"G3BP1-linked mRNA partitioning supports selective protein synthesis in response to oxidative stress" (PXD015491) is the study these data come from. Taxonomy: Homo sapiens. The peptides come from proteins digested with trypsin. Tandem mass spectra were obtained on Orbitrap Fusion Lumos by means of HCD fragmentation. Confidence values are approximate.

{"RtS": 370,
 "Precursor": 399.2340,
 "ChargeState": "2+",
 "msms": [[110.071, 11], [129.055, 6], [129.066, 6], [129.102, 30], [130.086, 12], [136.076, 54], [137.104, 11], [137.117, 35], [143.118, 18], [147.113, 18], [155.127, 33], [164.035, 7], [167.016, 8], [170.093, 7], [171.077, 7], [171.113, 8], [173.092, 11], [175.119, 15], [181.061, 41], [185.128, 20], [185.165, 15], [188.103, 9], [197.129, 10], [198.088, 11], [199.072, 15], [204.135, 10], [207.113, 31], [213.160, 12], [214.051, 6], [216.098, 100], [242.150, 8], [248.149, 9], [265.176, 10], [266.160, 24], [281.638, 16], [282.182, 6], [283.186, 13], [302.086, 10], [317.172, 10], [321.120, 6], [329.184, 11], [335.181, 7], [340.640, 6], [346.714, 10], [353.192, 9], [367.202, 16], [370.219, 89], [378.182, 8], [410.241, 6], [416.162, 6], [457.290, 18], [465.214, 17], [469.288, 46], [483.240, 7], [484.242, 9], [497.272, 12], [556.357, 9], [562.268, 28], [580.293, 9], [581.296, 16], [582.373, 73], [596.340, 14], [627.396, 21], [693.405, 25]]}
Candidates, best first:
1) SQLVSQK[Label:13C(6)15N(2)] - confident
Mods: a heavy SILAC label on K7
Formula: C27[13C]6H60N8[15N]2O12
Precursor error: +0.0 ppm
Share of listed intensity explained: 49%
Backbone bonds with an ion: 5 of 6
From protein: Unconventional myosin-Va (MYO5A, Q9Y4I1)
Species: Homo sapiens
Residues the ladder does not order: S1-Q2
Peak assignments: y1 (155.127); y2 (283.186); y3 (370.219); y4 (469.288); y5 (582.373); b2 (216.098); b3 (329.184); y1-18 (137.117); y2-18 (265.176); y2-17 (266.160); y3-17 (353.192); y6-17 (693.405); y6-18(2+) (346.714); b2-18 (198.088); b2-17 (199.072); b4-18 (410.241); b5-18 (497.272); a2 (188.103); int(LV-28) (185.165); int(LV) (213.160); int(QL) (242.150)